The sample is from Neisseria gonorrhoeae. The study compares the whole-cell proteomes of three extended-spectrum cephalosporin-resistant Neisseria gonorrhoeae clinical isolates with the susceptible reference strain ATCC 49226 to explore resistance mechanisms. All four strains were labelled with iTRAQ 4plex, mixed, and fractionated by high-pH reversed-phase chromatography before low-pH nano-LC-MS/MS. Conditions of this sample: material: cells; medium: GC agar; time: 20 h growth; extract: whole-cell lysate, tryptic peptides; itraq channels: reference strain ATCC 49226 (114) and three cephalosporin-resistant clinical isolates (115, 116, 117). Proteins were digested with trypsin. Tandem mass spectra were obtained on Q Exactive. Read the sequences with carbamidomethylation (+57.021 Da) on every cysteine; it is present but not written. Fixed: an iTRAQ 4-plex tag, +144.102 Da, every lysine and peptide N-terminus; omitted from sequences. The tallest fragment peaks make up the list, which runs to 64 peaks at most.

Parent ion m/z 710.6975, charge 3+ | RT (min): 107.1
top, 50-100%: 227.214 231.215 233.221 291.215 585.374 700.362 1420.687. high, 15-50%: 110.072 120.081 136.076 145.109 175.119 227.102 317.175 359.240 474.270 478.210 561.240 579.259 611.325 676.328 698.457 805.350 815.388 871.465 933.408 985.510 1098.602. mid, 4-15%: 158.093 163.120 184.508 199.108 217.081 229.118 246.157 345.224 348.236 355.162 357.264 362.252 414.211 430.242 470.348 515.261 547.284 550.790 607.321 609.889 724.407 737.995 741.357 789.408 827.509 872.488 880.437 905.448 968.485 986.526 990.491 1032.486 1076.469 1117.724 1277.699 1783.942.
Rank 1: M[+15.9949]ADTPEQVLNFLHDLAR, 0.99
Mods: oxidation on M1
Monoisotopic mass: 2129.0697 Da
Cleavages seen: 13 of 16
Observed mass: 2129.071 Da
Order taken from the database: M1-D3, P5-E6
Ions assigned:
  175.12 y1
  246.16 y2
  359.24 y3
  474.27 y4
  611.33 y5
  724.41 y6
  871.47 y7
  985.51 y8
  1098.60 y9
  478.21 b3
  579.26 b4
  805.35 b6
  933.41 b7
  1032.49 b8
  158.09 y1-NH3
  968.49 y8-NH3
  414.21 b3-CH4SO
  515.26 b4-CH4SO
  561.24 b4-H2O
  741.36 b6-CH4SO
  355.16 int PEQ
  110.07 immonium H
  120.08 immonium F
  145.11 whole tag